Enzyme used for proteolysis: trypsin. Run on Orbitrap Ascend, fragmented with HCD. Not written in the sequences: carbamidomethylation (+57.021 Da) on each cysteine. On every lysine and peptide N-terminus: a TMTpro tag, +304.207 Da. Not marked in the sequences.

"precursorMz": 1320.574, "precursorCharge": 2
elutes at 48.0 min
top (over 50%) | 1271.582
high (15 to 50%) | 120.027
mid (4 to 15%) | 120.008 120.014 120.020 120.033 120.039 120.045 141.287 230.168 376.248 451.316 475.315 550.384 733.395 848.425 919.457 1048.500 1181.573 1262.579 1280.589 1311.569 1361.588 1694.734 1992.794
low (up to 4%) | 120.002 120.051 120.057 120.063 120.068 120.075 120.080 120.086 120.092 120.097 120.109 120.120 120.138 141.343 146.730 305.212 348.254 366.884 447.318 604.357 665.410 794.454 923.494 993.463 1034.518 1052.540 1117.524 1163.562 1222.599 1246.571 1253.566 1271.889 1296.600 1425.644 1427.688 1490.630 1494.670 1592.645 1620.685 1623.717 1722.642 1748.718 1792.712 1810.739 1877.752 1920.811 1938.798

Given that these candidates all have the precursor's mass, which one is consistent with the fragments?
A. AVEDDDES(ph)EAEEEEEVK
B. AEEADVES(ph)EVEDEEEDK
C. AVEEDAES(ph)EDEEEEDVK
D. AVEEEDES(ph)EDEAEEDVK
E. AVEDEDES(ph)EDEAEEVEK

Choice C (AVEEDAES(ph)EDEEEEDVK). Count of matched b and y ions: 5 for A, 7 for B, 18 for C, 9 for D and 6 for E.

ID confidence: very high, 99%
Labelled peaks: 1271.582 = precursor-H3PO4++, 848.425 = b5, 451.316 = y1, 550.384 = y2, 376.248 = b1, 1694.734 = y12-H3PO4, 1992.794 = b15-H3PO4, 1181.573 = y7, 1311.569 = precursor-H2O++, 1048.500 = b7, 733.395 = b4, 919.457 = b6, 1361.588 = b10-H3PO4, 475.315 = b2, 794.454 = y4, 604.357 = b3, 665.410 = y3, 923.494 = y5, 305.212 = intact tag, 1052.540 = y6, 1246.571 = b9-H3PO4, 1296.600 = y8, 1117.524 = b8-H3PO4, 348.254 = a1, 1494.670 = y10-H3PO4, 1490.630 = b11-H3PO4, 1623.717 = y11-H3PO4, 1877.752 = b14-H3PO4, 1425.644 = y9, 1748.718 = b13-H3PO4, 1163.562 = y7-H2O, 1792.712 = y12, 447.318 = a2, 1034.518 = y6-H2O, 1592.645 = y10, 1938.798 = y14-H3PO4